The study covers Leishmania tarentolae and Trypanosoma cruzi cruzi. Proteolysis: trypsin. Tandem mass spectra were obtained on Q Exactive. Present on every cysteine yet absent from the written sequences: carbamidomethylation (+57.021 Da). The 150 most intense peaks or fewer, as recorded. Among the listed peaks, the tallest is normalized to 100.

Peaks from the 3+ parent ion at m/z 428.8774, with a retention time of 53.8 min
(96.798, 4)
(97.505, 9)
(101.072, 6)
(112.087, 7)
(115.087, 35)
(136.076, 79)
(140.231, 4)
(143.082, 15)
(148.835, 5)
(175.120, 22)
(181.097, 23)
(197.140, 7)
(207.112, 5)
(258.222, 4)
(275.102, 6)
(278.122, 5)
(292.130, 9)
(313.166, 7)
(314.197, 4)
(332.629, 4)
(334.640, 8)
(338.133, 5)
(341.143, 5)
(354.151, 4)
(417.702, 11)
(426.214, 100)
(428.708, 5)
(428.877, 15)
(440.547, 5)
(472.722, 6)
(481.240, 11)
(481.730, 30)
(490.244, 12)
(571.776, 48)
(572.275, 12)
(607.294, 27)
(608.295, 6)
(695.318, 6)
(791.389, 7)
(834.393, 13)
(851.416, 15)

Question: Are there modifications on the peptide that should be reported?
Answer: None to report.

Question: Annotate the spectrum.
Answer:
- y1 +R, 175.120
- y4++ +MYR, 313.166
- y6 +PE, 851.416
- y6++, 426.214
- y7++ +Q, 490.244
- y8++ +Y, 571.776
- y9++ +A, 607.294
- b2 +AA, 143.082
- y2-NH3, 314.197
- y6-NH3, 834.393
- y6-NH3++, 417.702
- y7-H2O++, 481.240
- y7-NH3++, 481.730
- a2, 115.087
- parent+++, 428.877
- internal-YQ, 292.130
- imm. Q, 101.072
- imm. R-NH3, 112.087
- imm. Y, 136.076
- y8++ 13C, 572.275

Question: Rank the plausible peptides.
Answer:
#1 AAYQPEMYRR (confident, 99%)

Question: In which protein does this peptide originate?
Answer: Pyruvate dehydrogenase E1 component subunit alpha (C3747_2g671, O96865, Trypanosoma cruzi), residues 227 to 236; the same sequence is also encoded elsewhere (other genes: 4).

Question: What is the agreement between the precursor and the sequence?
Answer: The mass error is +1.8 ppm, as the calculated m/z is 428.8766.